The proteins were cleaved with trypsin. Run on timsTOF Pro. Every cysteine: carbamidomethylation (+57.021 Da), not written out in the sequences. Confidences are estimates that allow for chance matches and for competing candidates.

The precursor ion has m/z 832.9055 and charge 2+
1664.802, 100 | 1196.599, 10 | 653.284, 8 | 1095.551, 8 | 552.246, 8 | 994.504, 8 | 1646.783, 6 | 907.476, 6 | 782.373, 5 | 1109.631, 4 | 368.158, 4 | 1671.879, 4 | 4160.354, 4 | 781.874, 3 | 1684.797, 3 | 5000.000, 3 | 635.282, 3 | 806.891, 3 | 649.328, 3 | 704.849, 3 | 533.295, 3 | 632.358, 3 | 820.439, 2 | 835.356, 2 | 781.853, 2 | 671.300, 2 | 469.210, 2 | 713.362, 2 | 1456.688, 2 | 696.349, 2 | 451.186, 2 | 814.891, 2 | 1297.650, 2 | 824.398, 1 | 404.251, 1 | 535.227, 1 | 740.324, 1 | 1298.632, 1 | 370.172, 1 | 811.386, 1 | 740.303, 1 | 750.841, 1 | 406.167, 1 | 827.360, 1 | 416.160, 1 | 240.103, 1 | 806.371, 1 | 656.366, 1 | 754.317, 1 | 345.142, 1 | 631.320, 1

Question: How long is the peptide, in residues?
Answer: Number of residues: 15.

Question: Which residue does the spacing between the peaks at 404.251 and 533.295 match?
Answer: A residue mass of 129.043, that of glutamate (E), matches the observed gap of 129.044.

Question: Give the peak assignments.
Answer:
- 404.251: y3 +KEK
- 533.295: y4 +E
- 632.358: y5 +V
- 820.439: y7 +ST
- 907.476: y8 +S
- 994.504: y9 +S
- 1095.551: y10 +T
- 1196.599: y11 +T
- 1297.650: y12 +T
- 649.328: y12^2+
- 713.362: y13^2+ +Q
- 240.103: b2 +(pyro)-QQ
- 368.158: b3 +Q
- 469.210: b4 +T
- 671.300: b6 +TT
- 704.849: y13-17^2+
- 451.186: b4-18
- 552.246: b5-18
- 653.284: b6-18
- 740.324: b7-18
- 827.360: b8-18
- 750.841: b14-18^2+
- 824.398: prec-17^2+
- 1664.802: prec

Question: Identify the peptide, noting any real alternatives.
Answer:
1. (pyro)-QQQTTTSSSTVEKEK [high]

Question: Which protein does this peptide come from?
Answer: Proteasome subunit alpha type-4 (XAT740_LOCUS8613, A0A814ACN1, Adineta ricciae), residues 548 to 562; number of other genes with the same peptide: 2.

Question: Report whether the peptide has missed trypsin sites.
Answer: Missed sites: 1, after K13.

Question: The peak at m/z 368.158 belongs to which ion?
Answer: m/z 368.158 represents b3, namely the first 3 residues (QQQ), charge 1+.